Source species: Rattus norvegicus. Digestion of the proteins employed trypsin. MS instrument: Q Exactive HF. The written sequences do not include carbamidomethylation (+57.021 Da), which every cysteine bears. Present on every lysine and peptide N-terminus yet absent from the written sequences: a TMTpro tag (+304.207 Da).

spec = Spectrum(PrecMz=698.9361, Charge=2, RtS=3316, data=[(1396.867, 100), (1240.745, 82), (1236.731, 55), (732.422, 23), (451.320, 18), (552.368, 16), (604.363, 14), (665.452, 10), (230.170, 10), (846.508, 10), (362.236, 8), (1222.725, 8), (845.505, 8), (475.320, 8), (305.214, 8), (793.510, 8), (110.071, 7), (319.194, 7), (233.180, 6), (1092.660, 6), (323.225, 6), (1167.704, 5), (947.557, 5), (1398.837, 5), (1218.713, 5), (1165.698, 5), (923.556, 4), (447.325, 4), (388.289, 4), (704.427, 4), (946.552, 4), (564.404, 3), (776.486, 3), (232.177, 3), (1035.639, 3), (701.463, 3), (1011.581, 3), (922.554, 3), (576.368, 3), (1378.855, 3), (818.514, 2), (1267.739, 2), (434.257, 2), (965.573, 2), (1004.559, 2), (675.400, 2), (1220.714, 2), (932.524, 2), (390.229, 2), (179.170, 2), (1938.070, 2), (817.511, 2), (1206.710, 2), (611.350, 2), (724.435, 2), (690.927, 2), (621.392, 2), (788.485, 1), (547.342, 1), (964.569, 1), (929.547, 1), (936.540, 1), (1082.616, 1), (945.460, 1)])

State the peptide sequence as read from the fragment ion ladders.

The precursor's neutral mass is 1395.858 Da, given m/z 698.9361 and charge 2+.

From the C-terminus, the y series, with water plus one proton (19.018) as its origin:
y1 451.320: +432.302 = K(+304.21)
y2 552.368: +101.048 = T
y3 665.452: +113.084 = L/I
y4 793.510: +128.058 = Q
y5 922.554: +129.044 = E
y6 1035.639: +113.085 = L/I
Going from the last y ion to the whole peptide (MH+): 361.23 = G with the terminal +304.21

Here is the b series, read from the N-terminus and starting from a proton (1.007):
b1 362.236: +361.229 = G with the terminal +304.21
b2 475.320: +113.084 = L/I
b3 604.363: +129.043 = E
b4 732.422: +128.059 = Q
b5 845.505: +113.083 = L/I
b6 946.552: +101.047 = T
The whole peptide (MH+ - H2O) lies 432.30 above the last b ion, matching K(+304.21)

Matched to GLEQLTK, 1395.858 Da calc. The mass differences alone cannot distinguish L from I.

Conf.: 99%
Explained peaks:
* 451.320 = y1
* 552.368 = y2
* 665.452 = y3
* 793.510 = y4
* 922.554 = y5
* 1035.639 = y6
* 362.236 = b1
* 475.320 = b2
* 604.363 = b3
* 732.422 = b4
* 845.505 = b5
* 946.552 = b6
* 776.486 = y4-17
* 447.325 = a2
* 576.368 = a3
* 704.427 = a4
* 817.511 = a5
* 1396.867 = p
* 305.214 = cleaved tag